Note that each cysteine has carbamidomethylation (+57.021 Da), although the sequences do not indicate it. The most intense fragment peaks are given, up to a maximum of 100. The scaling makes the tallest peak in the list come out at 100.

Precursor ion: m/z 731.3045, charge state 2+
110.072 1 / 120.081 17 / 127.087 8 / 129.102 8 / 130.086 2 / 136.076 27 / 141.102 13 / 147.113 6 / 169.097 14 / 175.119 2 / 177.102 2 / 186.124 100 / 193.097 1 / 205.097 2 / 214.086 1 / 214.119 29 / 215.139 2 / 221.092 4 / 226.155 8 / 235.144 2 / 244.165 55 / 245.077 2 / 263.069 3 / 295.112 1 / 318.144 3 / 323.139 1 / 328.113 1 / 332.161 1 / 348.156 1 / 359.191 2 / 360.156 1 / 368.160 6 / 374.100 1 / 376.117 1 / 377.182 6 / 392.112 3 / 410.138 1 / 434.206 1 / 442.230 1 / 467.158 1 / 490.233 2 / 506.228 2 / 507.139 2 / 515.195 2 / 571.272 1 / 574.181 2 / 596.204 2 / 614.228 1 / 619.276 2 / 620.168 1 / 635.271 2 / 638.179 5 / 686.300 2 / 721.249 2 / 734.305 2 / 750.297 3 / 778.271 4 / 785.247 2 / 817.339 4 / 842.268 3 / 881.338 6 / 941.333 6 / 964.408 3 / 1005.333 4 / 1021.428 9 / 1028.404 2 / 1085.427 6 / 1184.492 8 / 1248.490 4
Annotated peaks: 120.081 Imm-F, 129.102 y1-H2O, 130.086 y1-NH3, 136.076 Imm-Y, 147.113 y1, 177.102 internal GF-CO, 186.124 a2, 193.097 internal YG-CO, 205.097 internal GF, 214.119 b2, 221.092 internal YG, 226.155 y2-H2O, 244.165 y2, 245.077 internal DE, 263.069 internal M[Oxidation]D, 295.112 internal FM[Oxidation], 359.191 y3, 360.156 b3-NH3, 368.160 internal YGF, 374.100 internal M[Oxidation]DE-H2O, 376.117 internal DEM, 377.182 b3, 392.112 internal M[Oxidation]DE, 410.138 internal FM[Oxidation]D, 434.206 b4, 467.158 internal GFM[Oxidation]D, 490.233 y4, 515.195 internal YGFM[Oxidation], 619.276 y5, 734.305 y6, 817.339 y7-CH4SO, 881.338 y7, 964.408 y8-CH4SO, 1021.428 y9-CH4SO, 1028.404 y8, 1085.427 y9, 1184.492 y10-CH4SO, 1248.490 y10
Interpretation: NVYGFM[Oxidation]DEMDPK
P(correct): 0.50
Not ruled out: NVYGFMDEM[Oxidation]DPK (confidence 0.50)
The fragments leave the site open.
Measured neutral mass: 1460.594 Da

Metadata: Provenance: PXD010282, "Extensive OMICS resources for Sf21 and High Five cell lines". Organisms in this study: Spodoptera frugiperda and Trichoplusia ni. Sample details: strain: Sf21; material: cells; extract: tryptic peptides, high pH reversed-phase prefractionated; method: MaxQuant Andromeda peak list, HCD FTMS. The protease used was trypsin. The peak lists were processed by MaxQuant, which moves fragments of known charge to their 1+ m/z.